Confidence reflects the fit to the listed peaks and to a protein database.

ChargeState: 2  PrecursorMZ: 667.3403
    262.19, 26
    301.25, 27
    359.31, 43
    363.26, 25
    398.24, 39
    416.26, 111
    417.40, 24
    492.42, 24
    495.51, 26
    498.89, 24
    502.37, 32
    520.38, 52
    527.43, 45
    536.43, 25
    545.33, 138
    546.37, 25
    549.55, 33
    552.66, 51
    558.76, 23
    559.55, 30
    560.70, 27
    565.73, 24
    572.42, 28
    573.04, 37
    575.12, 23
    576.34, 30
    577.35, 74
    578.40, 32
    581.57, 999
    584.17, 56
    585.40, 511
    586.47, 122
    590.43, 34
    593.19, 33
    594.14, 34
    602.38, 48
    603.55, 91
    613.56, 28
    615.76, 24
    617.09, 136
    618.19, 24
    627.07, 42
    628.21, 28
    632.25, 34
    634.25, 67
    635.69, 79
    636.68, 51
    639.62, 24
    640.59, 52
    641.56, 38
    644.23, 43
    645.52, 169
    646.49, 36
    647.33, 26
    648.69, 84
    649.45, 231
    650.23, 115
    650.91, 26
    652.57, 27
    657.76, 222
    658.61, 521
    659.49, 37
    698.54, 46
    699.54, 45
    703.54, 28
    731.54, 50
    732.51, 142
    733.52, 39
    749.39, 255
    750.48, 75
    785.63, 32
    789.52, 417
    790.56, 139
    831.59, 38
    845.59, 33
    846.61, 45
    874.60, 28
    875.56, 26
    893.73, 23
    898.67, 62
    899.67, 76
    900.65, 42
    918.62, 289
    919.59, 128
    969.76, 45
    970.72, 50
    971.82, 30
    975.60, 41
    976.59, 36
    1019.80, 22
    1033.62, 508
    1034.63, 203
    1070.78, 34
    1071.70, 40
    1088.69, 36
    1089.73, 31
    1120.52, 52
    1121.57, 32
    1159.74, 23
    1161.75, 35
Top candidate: TAKDEGFPEIAR
Assignment confidence: very high
Other possibilities: nothing close
Modified residues: none | Error: -1.0 ppm | Explained intensity: 60% | Backbone bonds with an ion: 10 of 11
Assignments:
b3+: 301.25
y3+: 359.31
b4-H2O+: 398.24
b4+: 416.26
b4+ iso1: 417.40
b5+: 545.33
b5+ iso1: 546.37
y10++: 581.57
y5+: 585.40
y5+ iso1: 586.47
b6+: 602.38
y11++: 617.09
precursor-H2O++: 658.61
y6+: 732.51
y6+ iso1: 733.52
b7+: 749.39
b7+ iso1: 750.48
y7+: 789.52
y7+ iso1: 790.56
y8+: 918.62
y8+ iso1: 919.59
b9+: 975.60
y9+: 1033.62
y9+ iso1: 1034.63
b10+: 1088.69
b10+ iso1: 1089.73
b11+: 1159.74
y10+: 1161.75

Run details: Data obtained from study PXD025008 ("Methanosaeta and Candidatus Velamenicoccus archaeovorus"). Sample details: run type: fraction series; organism: Methanosaeta and Candidatus Velamenicoccus archaeovorus (enrichment culture); material: cells; medium: methanogenic medium with limonene as carbon source; fraction: gel slice 10. Cleaved with trypsin. Fragmentation was carried out by CID, with LTQ Orbitrap Velos as the instrument. Expect fragment mass errors of up to 0.5 m/z.